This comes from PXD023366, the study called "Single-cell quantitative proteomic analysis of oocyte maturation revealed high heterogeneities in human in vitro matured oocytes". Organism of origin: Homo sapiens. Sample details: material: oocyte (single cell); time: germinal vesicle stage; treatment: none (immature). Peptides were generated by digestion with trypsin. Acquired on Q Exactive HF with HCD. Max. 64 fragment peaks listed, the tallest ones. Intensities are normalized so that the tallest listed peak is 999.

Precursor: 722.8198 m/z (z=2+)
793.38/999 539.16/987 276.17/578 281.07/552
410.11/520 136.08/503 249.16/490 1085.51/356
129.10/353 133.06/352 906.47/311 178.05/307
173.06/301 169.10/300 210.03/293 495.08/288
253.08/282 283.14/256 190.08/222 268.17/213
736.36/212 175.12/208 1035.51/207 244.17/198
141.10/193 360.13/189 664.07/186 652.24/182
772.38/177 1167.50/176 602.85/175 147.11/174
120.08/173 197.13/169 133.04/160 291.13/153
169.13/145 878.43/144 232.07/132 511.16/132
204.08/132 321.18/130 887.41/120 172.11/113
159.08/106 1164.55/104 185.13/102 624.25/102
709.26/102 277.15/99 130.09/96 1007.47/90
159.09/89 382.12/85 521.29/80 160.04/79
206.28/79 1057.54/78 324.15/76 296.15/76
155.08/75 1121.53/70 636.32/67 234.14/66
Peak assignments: y1 = 175.12 | y2 = 276.17 | y6 = 736.36 | y7 = 793.38 | y8 = 906.47 | y9 = 1035.51 | y10 = 1164.55 | b2 = 281.07 | b3 = 410.11 | b4 = 539.16 | b5 = 652.24 | b6 = 709.26 | a2 = 253.08 | a3 = 382.12 | a4 = 511.16 | a5 = 624.25 | int(IGP) = 268.17 | imm F = 120.08
Best match: C(pyrocam)HEEIGPFTDTR (prob. 40%)
Precursor neutral mass: 1443.625 Da